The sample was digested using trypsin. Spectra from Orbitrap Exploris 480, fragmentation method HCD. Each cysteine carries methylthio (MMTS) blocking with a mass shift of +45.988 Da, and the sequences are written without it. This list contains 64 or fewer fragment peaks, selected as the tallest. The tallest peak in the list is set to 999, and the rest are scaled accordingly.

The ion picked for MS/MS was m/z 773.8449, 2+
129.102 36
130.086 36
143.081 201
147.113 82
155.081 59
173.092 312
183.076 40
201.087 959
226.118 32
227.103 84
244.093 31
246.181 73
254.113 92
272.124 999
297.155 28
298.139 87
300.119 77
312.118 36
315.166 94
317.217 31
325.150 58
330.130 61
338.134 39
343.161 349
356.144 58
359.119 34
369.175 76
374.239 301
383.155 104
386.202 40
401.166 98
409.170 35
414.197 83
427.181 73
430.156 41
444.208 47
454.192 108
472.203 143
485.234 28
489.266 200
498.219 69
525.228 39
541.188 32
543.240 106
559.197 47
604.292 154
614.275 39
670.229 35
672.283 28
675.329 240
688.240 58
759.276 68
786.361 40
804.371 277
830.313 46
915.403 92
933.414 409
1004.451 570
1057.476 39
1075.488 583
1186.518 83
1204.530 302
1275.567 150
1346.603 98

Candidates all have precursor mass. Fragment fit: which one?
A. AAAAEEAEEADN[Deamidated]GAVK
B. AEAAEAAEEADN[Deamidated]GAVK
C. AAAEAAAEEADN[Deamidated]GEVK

Chosen: B (AEAAEAAEEADN[Deamidated]GAVK). Matched fragment ions of the b and y series: 14 for A, 20 for B and 7 for C.

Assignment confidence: 99%
Fragment annotation: 147.11 [y1]; 246.18 [y2]; 317.22 [y3]; 374.24 [y4]; 489.27 [y5]; 604.29 [y6]; 675.33 [y7]; 804.37 [y8]; 933.41 [y9]; 1004.45 [y10]; 1075.49 [y11]; 1204.53 [y12]; 1275.57 [y13]; 1346.60 [y14]; 201.09 [b2]; 272.12 [b3]; 343.16 [b4]; 472.20 [b5]; 543.24 [b6]; 614.28 [b7]; 129.10 [y1-H2O]; 130.09 [y1-NH3]; 786.36 [y8-H2O]; 915.40 [y9-H2O]; 1057.48 [y11-H2O]; 1186.52 [y12-H2O]; 183.08 [b2-H2O]; 254.11 [b3-H2O]; 325.15 [b4-H2O]; 454.19 [b5-H2O]; 525.23 [b6-H2O]; 173.09 [a2]; 315.17 [a4]; 444.21 [a5]; 143.08 [internal AA]; 244.09 [internal N[Deamidated]GA]; 312.12 [internal AEE-H2O]; 330.13 [internal AEE]; 359.12 [internal ADN[Deamidated]G]; 401.17 [internal EAAE]